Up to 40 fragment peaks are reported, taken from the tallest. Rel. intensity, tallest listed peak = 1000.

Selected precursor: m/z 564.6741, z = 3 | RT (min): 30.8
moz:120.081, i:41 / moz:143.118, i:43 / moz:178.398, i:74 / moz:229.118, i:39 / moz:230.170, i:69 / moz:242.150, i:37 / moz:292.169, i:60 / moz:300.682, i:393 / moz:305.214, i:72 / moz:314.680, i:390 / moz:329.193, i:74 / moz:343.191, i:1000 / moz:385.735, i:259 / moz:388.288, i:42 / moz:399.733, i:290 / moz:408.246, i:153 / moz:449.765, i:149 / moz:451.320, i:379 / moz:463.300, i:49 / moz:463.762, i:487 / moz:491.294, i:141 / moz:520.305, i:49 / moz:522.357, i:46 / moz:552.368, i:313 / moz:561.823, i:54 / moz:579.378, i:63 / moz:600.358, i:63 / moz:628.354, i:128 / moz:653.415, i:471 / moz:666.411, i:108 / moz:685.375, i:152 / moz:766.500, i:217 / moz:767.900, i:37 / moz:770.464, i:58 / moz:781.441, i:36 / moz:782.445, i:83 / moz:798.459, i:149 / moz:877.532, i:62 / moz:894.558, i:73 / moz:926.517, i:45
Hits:
#1 [TMTpro]-WHGLQLTTK[TMTpro] (prob. 99%)
Mods: a TMTpro tag on the N-terminus and a TMTpro tag on K9 | Precursor mass error: -0.6 ppm | Backbone bonds with an ion: 8 of 8 | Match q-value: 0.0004 | From protein: BolA-like protein 3 (BOL3, P39724) | Protein positions: 100-108 | Taxon: Saccharomyces cerevisiae | Observed mass: 1691.000 Da
Explained peaks: 242.150 [LQ internal] | 305.214 [tag ion] | 314.680 [b2++] | 343.191 [b3++] | 399.733 [b4++] | 451.320 [y1] | 463.300 [a1] | 463.762 [b5++] | 491.294 [b1] | 520.305 [b6++] | 552.368 [y2] | 561.823 [b7-H2O++] | 600.358 [a2] | 628.354 [b2] | 653.415 [y3] | 685.375 [b3] | 766.500 [y4] | 770.464 [a4] | 798.459 [b4] | 877.532 [y5-NH3] | 894.558 [y5] | 926.517 [b5]

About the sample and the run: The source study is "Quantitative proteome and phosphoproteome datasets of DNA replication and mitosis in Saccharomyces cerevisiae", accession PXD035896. Derived from Saccharomyces cerevisiae. Cells harvested by centrifugation, rinsed with 20% TCA, digested, TMT-labelled and multiplexed; proteome and phosphopeptide-enriched fractions analysed on Orbitrap Fusion Lumos and Orbitrap Eclipse. Experimental condition: strain: W303; material: cells; genotype: wild type; medium: YEPD (yeast extract, peptone, glucose); method: TMT isobaric labelling. The digestion used trypsin. Fragmentation: HCD.